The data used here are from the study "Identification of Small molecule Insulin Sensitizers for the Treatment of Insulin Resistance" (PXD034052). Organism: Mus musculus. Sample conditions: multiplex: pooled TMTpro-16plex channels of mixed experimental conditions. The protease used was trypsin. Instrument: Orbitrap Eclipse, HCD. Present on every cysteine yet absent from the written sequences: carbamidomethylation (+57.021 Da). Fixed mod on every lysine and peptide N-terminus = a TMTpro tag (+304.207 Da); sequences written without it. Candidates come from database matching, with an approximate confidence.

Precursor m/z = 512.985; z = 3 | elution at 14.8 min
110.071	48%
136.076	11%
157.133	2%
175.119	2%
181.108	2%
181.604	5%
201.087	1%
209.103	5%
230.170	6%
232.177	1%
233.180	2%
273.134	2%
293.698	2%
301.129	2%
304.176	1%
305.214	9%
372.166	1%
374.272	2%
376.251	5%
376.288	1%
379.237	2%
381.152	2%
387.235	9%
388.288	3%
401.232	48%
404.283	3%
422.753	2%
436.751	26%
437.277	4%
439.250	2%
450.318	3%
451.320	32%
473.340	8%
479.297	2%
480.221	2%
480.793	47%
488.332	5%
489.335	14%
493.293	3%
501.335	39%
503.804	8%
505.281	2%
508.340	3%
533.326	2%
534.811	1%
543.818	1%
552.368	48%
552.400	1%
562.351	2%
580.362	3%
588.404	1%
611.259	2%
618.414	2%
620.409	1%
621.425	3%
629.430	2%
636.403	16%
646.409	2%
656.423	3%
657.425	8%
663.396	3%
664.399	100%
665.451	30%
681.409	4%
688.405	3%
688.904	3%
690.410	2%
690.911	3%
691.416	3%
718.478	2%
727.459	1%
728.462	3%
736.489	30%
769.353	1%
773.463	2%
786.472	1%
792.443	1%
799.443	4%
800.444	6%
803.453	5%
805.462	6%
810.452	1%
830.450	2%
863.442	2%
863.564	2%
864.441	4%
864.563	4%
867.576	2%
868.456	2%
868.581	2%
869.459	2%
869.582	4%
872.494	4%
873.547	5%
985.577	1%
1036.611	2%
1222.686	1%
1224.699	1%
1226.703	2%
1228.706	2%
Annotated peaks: b3 at 664.399, y2 at 552.368, b4++ at 401.232, Imm-H at 110.071, b2 at 501.335, y1 at 451.320, y3 at 665.451, y4 at 736.489, b5++ at 436.751, a3 at 636.403, Imm-Y at 136.076, intact tag at 305.214, a2 at 473.340, internal-HA at 209.103, y5 at 873.547, y5++ at 437.277, b5 at 872.494, b6++ at 493.293, internal-YH at 301.129, internal-HA-CO at 181.108, y4-H2O at 718.478, internal-YH-CO at 273.134, y6 at 1036.611, a1 at 374.272, internal-YHA at 372.166, b6 at 985.577, b7++ at 543.818, b7-H2O++ at 534.811
Candidates:
  PVYHAITK | confident, 99%
Mods: only the fixed ones; Molecular formula: C60[13C]14H119N13[15N]4O17; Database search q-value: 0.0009; Protein: U5 small nuclear ribonucleoprotein 200 kDa helicase (Snrnp200, Q6P4T2); Residues: 1545-1552; Stretches of unproven order: P1-V2